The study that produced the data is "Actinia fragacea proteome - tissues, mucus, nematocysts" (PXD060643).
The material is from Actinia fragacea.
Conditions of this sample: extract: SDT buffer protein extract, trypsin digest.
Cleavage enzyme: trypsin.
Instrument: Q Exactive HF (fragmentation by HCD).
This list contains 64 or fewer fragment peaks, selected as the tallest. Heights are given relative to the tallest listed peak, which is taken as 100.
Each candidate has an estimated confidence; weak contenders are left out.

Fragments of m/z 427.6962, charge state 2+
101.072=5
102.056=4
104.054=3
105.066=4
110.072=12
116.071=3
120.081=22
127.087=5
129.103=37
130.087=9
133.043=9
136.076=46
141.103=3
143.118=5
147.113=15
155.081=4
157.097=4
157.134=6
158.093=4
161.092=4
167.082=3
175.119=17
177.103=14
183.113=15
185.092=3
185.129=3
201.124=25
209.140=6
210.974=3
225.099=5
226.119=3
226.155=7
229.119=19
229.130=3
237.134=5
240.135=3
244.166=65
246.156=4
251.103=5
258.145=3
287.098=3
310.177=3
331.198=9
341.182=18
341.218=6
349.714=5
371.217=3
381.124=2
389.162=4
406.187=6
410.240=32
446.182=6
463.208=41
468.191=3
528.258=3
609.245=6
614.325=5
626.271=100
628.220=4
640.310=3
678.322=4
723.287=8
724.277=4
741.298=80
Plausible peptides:
  IDYGC(+57.02)AR | 99%
Mods: carbamidomethylation on C5
Molecular formula: C35H55N11O12S
Theoretical neutral mass: 853.3752 Da
Error: +3.1 ppm
Explained intensity: 49%
Bond coverage: 6 of 6
From protein: Death-associated protein kinase 3-like (LOC116288077, A0A6P8H5A6)
Residues: 161-167
Observed mass: 853.378 Da
Peptide ends: one end was not made by the enzyme
Fragment annotation:
133.04,imm. C(cam)
136.08,imm. Y
158.09,y1-NH3+
175.12,y1+
201.12,a2+
229.12,b2+
229.13,y2-NH3+
246.16,y2+
381.12,int. YGC(+57.02)
389.16,y3-NH3+
406.19,y3+
446.18,y4-NH3+
463.21,y4+
626.27,y5+
723.29,y6-H2O+
724.28,y6-NH3+
741.30,y6+